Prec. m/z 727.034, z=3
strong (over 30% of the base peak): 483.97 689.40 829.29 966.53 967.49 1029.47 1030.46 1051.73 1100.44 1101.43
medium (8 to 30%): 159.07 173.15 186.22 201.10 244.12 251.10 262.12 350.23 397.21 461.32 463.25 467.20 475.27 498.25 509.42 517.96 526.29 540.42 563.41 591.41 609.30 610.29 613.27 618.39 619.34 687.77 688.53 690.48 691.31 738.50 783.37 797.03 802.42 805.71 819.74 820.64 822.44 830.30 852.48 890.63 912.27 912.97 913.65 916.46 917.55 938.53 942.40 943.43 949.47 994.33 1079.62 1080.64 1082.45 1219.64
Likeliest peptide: VIHLQFNNIASITDDTFCK
ID confidence: very high
Chemical formula: C97H151N25O30S
Calculated mass: 2178.0779 Da
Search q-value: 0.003
Protein's organism: Homo sapiens
Peaks accounted for: y3+ = 397.21 | y4+ = 498.25 | y5+ = 613.27 | y7+ = 829.29 | y8+ = 942.40 | y9+ = 1029.47 | y10+ = 1100.44 | b3+ = 350.23 | b4+ = 463.25 | b5+ = 591.41 | b6+ = 738.50 | b7+ = 852.48 | b8+ = 966.53 | b8++ = 483.97 | b9+ = 1079.62 | b9++ = 540.42 | y10-H2O+ = 1082.45 | b8-NH3+ = 949.47 | b11-H2O+ = 1219.64 | a5+ = 563.41 | a8+ = 938.53 | y7+ isotope = 830.30 | y8+ isotope = 943.43 | b8+ isotope = 967.49 | y9+ isotope = 1030.46 | b9+ isotope = 1080.64 | y10+ isotope = 1101.43

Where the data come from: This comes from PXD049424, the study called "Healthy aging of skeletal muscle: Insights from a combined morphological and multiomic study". Taxon: Homo sapiens. Cryosections lysed in SDS buffer with sonication, reduced (TCEP), alkylated (IAA), S-Trap trypsin digestion; nano-LC C18 120 min gradient, DIA acquisition on Orbitrap with iRT standards; MaxQuant library-based LFQ. Sample details: material: skeletal muscle biopsy; clinical group: healthy (no neuromuscular disorder); extract: whole tissue protein lysate, tryptic digest. Digestion protease: trypsin. Instrument: Orbitrap Fusion Lumos; fragmentation: HCD. Expect fragment mass errors of up to 0.5 m/z.